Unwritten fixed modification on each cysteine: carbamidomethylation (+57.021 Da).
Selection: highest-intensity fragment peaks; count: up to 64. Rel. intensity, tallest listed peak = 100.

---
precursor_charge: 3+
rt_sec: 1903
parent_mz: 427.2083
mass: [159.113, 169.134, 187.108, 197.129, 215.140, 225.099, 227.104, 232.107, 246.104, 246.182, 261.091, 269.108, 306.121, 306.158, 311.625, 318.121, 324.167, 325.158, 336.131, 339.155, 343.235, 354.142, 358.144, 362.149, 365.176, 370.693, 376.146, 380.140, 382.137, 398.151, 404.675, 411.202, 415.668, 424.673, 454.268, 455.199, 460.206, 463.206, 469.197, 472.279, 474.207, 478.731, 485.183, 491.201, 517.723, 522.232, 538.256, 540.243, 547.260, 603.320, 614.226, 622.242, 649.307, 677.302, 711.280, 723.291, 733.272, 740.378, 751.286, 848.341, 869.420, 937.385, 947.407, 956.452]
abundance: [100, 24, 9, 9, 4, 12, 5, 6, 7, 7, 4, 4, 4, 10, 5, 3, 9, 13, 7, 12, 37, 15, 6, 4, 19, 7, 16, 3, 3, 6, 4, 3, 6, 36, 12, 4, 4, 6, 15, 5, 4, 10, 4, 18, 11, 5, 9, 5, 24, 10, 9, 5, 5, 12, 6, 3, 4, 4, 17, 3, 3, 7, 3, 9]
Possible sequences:
1. SVHSEHMEPVK 99%
Modified residues: none
Chemical formula: C54H86N16O18S
Mass error: +0.3 ppm
Share of listed intensity explained: 73%
Cleavages seen: 8 of 10
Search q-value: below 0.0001
Measured neutral mass: 1278.603 Da
Residues whose order the peaks leave open: S1-V2, V10-K11
Annotated peaks:
a2	159.113
internal PV-CO	169.134
b2	187.108
internal PV	197.129
internal HS	225.099
internal EP	227.104
y2	246.182
internal ME	261.091
internal HM	269.108
b3-H2O	306.158
b3	324.167
internal HSE-H2O	336.131
b6²⁺	339.155
y3	343.235
internal HSE	354.142
internal MEP	358.144
y9³⁺	365.176
y6²⁺	370.693
internal EHM-H2O	380.140
internal EHM	398.151
b7²⁺	404.675
b4	411.202
y4-H2O	454.268
b8²⁺	469.197
y4	472.279
y8²⁺	478.731
internal SEHM	485.183
internal HSEH	491.201
b9²⁺	517.723
b5-H2O	522.232
y9-H2O²⁺	538.256
b5	540.243
y9²⁺	547.260
y5	603.320
a6	649.307
b6	677.302
y6	740.378
y7	869.420
b8	937.385
y8	956.452

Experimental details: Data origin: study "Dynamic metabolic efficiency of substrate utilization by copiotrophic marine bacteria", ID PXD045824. The study covers Alteromonas macleodii and Ruegeria pomeroyi DSS-3. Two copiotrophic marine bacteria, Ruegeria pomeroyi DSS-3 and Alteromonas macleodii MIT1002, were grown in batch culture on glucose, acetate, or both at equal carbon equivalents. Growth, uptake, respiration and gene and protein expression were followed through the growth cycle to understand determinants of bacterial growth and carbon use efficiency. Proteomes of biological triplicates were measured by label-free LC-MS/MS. Conditions of this sample: strain: DSS-3; material: cells; medium: acetate. Enzyme used for proteolysis: trypsin. The peptides were measured on Orbitrap Fusion.